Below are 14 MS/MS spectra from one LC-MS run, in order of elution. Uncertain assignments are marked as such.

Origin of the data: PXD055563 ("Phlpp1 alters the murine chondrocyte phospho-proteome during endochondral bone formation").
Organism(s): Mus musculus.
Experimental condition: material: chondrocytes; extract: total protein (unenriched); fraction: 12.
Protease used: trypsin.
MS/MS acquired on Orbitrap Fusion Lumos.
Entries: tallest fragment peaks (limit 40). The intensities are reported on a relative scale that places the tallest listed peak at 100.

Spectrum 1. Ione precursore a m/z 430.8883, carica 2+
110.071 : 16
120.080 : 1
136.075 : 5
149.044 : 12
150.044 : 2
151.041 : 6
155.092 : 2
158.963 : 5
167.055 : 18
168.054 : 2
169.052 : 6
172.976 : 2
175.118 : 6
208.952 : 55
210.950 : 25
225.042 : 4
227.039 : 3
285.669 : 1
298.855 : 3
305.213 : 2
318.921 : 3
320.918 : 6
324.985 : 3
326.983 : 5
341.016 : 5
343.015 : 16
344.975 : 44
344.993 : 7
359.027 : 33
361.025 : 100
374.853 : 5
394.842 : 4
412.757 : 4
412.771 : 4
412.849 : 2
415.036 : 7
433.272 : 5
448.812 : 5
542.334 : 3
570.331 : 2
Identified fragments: none
Possible identities: no peptide assigned

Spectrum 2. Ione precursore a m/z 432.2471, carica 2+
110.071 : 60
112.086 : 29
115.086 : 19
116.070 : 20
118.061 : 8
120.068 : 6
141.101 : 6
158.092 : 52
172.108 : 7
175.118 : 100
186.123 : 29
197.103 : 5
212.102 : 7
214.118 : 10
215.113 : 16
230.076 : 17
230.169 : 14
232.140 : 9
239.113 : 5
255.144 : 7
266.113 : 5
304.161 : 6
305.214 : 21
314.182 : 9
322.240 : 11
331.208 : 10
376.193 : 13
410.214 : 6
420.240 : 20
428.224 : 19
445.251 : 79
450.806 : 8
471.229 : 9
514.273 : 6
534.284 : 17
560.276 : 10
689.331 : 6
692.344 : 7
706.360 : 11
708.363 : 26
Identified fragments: none
Possible identities: unassigned

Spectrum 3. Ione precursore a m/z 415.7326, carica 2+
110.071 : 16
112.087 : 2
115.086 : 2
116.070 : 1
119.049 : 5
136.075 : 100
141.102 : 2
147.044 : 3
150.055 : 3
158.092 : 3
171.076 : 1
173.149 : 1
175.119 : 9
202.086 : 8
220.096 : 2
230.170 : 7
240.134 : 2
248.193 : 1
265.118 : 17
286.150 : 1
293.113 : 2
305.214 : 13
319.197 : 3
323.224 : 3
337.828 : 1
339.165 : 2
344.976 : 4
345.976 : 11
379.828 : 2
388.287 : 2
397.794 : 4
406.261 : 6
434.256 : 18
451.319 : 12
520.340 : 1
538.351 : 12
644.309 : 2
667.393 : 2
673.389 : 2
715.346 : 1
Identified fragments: none
Possible identities: no confident match

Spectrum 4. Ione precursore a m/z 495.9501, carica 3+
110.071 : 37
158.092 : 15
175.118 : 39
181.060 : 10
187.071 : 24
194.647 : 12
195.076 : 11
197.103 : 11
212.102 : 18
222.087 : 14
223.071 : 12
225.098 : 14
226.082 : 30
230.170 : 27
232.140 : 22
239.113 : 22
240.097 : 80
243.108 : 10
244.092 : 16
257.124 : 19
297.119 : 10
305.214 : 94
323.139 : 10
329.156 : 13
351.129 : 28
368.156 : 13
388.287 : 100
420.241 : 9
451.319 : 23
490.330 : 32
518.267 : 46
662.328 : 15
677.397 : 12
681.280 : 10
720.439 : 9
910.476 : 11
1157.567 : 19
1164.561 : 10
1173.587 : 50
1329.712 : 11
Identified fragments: none
Possible identities: unknown

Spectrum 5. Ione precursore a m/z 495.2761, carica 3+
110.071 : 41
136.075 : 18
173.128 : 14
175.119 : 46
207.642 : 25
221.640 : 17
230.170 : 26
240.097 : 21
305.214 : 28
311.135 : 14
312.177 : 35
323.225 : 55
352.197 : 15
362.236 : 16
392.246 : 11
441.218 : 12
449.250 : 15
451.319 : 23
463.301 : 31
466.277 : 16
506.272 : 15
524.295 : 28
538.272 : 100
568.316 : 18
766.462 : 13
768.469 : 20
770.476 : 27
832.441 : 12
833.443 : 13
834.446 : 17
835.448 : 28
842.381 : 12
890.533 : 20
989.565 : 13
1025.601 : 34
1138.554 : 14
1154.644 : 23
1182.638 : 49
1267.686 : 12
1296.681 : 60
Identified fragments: none
Possible identities: unknown

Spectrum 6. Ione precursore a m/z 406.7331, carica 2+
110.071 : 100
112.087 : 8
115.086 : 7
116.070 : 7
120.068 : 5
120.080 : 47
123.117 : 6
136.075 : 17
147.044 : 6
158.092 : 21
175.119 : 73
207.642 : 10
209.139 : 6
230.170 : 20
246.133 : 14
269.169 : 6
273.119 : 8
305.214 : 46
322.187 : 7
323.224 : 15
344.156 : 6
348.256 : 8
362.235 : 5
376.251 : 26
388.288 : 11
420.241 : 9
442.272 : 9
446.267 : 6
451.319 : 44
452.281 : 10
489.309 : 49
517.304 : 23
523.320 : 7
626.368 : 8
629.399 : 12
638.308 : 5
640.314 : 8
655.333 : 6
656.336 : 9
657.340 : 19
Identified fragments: none
Possible identities: no confident match

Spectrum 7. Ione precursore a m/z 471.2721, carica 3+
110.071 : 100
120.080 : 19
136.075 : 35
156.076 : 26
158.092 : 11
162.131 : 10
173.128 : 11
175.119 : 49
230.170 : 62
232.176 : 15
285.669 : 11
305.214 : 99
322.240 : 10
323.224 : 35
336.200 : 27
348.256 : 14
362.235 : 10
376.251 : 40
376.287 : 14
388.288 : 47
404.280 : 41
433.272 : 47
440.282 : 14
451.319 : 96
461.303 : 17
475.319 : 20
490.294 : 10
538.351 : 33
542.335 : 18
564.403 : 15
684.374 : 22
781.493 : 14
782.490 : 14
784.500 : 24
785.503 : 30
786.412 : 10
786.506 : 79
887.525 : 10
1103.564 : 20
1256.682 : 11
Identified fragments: none
Possible identities: no reliable match

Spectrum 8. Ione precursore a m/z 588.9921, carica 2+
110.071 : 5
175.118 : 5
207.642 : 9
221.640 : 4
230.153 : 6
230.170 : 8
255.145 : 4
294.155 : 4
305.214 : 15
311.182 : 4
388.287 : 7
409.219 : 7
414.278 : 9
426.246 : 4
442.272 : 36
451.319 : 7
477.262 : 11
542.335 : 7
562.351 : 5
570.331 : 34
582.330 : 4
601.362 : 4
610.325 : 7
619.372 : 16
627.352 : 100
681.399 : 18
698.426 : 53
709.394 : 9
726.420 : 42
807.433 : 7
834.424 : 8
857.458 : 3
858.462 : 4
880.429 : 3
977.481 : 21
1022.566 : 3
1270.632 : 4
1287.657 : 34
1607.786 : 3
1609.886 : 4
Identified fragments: none
Possible identities: unassigned

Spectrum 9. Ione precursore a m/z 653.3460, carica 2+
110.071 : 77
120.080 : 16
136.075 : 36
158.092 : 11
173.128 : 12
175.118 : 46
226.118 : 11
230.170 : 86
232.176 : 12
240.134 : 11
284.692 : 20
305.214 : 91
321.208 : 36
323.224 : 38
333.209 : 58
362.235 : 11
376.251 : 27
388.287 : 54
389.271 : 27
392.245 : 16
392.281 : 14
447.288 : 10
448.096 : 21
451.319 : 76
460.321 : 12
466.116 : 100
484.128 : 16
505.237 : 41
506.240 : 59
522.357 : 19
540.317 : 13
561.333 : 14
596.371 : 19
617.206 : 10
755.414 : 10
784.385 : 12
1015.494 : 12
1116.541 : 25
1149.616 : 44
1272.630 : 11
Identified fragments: none
Possible identities: no reliable match

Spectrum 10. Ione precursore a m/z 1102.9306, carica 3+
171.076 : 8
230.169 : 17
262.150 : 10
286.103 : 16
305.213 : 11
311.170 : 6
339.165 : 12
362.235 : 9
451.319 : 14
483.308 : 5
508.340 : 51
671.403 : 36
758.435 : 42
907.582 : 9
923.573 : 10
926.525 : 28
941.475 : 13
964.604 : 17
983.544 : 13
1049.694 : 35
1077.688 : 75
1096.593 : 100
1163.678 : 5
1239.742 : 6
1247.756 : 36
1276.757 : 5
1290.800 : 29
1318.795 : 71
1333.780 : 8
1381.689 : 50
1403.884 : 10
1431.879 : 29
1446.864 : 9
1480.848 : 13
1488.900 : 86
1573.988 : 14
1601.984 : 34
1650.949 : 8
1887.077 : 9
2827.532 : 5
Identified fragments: none
Possible identities: unknown

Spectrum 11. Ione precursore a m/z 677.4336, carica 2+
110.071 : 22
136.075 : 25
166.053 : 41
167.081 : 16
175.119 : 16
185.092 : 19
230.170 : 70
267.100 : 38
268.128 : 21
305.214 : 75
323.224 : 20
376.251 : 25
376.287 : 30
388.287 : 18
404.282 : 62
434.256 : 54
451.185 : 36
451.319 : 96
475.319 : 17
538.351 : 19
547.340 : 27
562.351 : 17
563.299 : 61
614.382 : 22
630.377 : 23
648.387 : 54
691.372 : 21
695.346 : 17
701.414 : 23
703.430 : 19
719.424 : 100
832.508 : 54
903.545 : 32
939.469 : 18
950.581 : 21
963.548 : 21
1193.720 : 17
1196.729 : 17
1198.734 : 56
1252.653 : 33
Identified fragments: 305.214 tag ion, 376.287 a1, 404.282 b1, 451.319 y1, 538.351 y2, 703.430 b4, 903.545 b6, 950.581 y6
Possible identities: {"(+304.21)-VLEGISK(+304.21)": "low"}

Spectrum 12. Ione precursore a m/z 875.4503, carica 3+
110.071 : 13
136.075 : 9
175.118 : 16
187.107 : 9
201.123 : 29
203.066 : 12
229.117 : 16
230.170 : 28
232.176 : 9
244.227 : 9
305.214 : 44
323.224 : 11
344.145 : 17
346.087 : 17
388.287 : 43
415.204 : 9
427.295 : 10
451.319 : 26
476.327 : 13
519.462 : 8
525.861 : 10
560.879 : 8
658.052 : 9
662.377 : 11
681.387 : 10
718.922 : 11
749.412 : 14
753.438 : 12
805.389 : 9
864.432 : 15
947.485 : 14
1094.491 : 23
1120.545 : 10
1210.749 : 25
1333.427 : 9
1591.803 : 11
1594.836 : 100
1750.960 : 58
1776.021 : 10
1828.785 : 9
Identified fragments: none
Possible identities: unknown

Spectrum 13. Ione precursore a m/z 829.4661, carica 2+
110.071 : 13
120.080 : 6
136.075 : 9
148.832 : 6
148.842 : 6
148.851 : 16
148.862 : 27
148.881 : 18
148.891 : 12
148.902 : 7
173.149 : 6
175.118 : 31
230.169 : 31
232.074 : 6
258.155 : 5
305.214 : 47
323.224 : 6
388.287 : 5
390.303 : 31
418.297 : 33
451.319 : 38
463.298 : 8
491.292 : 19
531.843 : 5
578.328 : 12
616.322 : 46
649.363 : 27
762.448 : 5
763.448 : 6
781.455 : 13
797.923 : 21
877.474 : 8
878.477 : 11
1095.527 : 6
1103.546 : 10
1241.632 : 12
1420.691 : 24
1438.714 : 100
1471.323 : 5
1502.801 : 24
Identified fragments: 305.214 tag ion, 390.303 a1, 418.297 b1, 451.319 y1, 578.328 b2, 649.363 b3, 762.448 b4, 763.448 y4-H2O, 781.455 y4, 877.474 b5, 878.477 y5-H2O
Possible identities: {"(+304.21)-IC(+57.02)ALDC(+57.02)GLK(+304.21)": "fairly high"}
Cleavages seen: 6 of 8; From protein: Multifunctional protein CAD (Cad, B2RQC6)

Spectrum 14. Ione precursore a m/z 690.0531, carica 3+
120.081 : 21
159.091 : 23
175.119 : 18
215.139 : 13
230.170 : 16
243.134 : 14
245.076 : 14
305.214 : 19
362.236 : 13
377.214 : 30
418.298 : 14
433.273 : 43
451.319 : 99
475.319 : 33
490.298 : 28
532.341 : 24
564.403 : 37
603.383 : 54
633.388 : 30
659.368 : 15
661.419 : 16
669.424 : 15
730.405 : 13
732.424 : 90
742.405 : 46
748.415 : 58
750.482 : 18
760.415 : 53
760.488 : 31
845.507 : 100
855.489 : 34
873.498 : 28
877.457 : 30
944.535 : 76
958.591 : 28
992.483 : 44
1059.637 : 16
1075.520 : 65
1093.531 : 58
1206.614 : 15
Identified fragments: none
Possible identities: no peptide assigned
Seems to contain ions of: (+304.21)-QPETLAIMEWLK(+304.21) (3+), giving 451.319 y1, 564.403 y2, 659.368 b3, 750.482 y3, 760.415 b4, 873.498 b5, 944.535 b6